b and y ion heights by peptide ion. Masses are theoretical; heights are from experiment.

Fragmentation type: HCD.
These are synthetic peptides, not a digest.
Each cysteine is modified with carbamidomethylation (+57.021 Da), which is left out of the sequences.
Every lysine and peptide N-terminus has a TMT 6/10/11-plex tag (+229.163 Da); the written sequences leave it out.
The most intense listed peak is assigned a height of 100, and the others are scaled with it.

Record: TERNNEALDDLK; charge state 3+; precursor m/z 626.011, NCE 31
376.276=18(y1) 460.260=4(b2) 487.249=28(b6++) 489.360=54(y2) 522.767=22(b7++) 579.309=15(b8++) 604.387=46(y3) 636.823=87(b9++)
694.336=100(b10++) 708.886=8(y10++) 719.414=38(y4) 750.878=12(b11++) 832.498=23(y5) 903.535=19(y6) 1044.527=6(b7) 1387.665=8(b10)

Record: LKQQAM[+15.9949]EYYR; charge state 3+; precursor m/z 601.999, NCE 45
175.119=100(y1) 338.182=17(y2) 343.254=33(b1) 350.760=30(b2++) 414.789=41(b3++) 478.818=71(b4++) 501.246=44(y3) 514.337=62(b5++)
587.855=4(b6++) 630.288=23(y4) 652.376=2(b7++) 700.512=5(b2) 828.571=5(b3) 956.629=5(b4) 1027.666=3(b5)

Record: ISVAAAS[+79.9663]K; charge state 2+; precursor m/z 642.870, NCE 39
343.254=100(b1) 376.276=84(y1) 529.355=59(b3) 600.392=63(b4) 671.429=49(b5) 742.466=19(b6)

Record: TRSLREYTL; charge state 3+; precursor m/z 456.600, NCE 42
132.102=100(y1) 233.150=46(y2) 244.163=61(b2++) 287.679=32(b3++) 344.221=25(b4++) 422.272=18(b5++) 486.793=18(b6++) 519.291=14(y8++)
568.325=4(b7++) 681.357=14(y5) 687.435=14(b4) 794.441=7(y6) 881.473=18(y7)

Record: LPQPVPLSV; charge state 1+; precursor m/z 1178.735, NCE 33
205.118=3(y2) 318.202=2(y3) 343.254=91(b1) 415.255=70(y4) 440.307=12(b2) 514.324=3(y5) 568.366=96(b3) 611.376=33(y6)
665.418=16(b4) 739.435=2(y7) 764.487=100(b5) 836.488=34(y8) 861.540=2(b6) 974.624=10(b7) 1061.656=6(b8)

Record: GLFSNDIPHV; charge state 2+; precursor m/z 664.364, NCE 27
255.145=14(y2) 352.198=100(y3) 400.276=2(b2) 465.282=10(y4) 547.344=2(b3) 605.825=31(b9++) 634.376=1(b4) 748.419=1(b5)
863.446=46(b6) 976.530=64(b7)

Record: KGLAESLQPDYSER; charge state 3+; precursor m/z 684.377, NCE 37
175.119=47(y1) 294.218=5(b1++) 304.162=4(y2) 322.728=11(b2++) 379.270=35(b3++) 383.672=10(y6++) 391.194=9(y3) 414.789=28(b4++)
479.310=68(b5++) 522.826=96(b6++) 554.257=100(y4) 579.368=51(b7++) 587.428=5(b1) 643.398=85(b8++) 669.284=11(y5) 749.438=26(b10++)
757.534=4(b3) 766.337=68(y6) 828.571=3(b4) 830.969=2(b11++) 874.485=1(b12++) 894.395=11(y7) 939.006=6(b13++) 957.613=6(b5)
1007.479=6(y8) 1044.645=8(b6) 1094.511=9(y9) 1157.729=6(b7) 1223.554=4(y10) 1285.788=3(b8) 1294.591=3(y11) 1464.697=1(y13)

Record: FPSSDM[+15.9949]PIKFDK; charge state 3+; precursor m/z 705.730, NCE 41
376.276=98(y1) 377.239=100(b1) 474.291=6(b2) 491.303=20(y2) 498.318=8(y4++) 554.860=2(y5++) 561.323=7(b3) 603.387=40(y6++)
638.371=34(y3) 648.355=5(b4) 734.418=1(y8++) 763.382=45(b5) 821.450=3(y10++) 869.976=2(y11++) 995.629=6(y4) 1108.713=2(y5)
1205.766=4(y6) 1738.945=4(y11)

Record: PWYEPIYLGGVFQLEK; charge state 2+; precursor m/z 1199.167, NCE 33
327.223=2(b1) 376.276=38(y1) 505.318=21(y2) 513.302=31(b2) 618.402=16(y3) 676.366=37(b3) 746.461=11(y4) 805.408=100(b4)
893.529=16(y5) 902.461=7(b5) 992.598=4(y6) 1015.545=17(b6) 1049.619=8(y7) 1106.641=27(y8) 1178.608=13(b7) 1219.725=12(y9)
1291.692=12(b8) 1348.714=3(b9) 1382.788=9(y10) 1405.735=5(b10) 1495.872=2(y11) 1504.804=4(b11) 1592.925=28(y12) 1651.872=2(b12)
1721.968=4(y13)